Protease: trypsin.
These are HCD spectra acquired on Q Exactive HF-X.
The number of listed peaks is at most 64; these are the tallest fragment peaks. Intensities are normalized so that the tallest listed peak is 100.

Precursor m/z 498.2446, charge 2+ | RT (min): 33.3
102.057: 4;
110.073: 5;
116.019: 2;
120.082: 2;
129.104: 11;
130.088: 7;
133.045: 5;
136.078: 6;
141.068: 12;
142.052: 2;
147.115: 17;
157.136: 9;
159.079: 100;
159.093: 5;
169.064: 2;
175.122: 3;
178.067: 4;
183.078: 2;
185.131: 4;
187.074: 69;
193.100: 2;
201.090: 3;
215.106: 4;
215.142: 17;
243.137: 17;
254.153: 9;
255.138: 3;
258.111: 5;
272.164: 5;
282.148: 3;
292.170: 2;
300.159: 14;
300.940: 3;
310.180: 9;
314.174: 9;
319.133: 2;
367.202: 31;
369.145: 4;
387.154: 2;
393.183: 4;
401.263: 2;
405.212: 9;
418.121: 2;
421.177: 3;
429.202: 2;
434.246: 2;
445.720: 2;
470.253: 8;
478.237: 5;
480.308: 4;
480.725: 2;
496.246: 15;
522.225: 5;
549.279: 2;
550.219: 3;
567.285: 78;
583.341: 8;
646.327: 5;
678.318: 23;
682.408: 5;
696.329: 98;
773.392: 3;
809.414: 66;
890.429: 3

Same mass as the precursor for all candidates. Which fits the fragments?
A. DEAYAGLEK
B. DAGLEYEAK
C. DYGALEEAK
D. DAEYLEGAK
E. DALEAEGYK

E fits best. b and y ions matched: 2 for A, 4 for B, 1 for C, 4 for D and 11 for E.

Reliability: confident, 99%
Ions assigned: y1 at 147.115, y2 at 310.180, y3 at 367.202, y4 at 496.246, y5 at 567.285, y6 at 696.329, y7 at 809.414, y7++ at 405.212, b2 at 187.074, b3 at 300.159, b4 at 429.202, y1-H2O at 129.104, y1-NH3 at 130.088, y2-H2O at 292.170, y4-H2O at 478.237, y5-H2O at 549.279, y6-H2O at 678.318, b2-H2O at 169.064, b3-H2O at 282.148, a2 at 159.079, a3 at 272.164, int(AL-CO) at 157.136, int(EA-H2O) at 183.078, int(AL) at 185.131, int(EA) at 201.090, int(LE-CO) at 215.142, int(LE) at 243.137, int(AEG) at 258.111, int(ALE) at 314.174, int(EAEG) at 387.154, int(AEGY) at 421.177, imm(E) at 102.057, imm(Y) at 136.078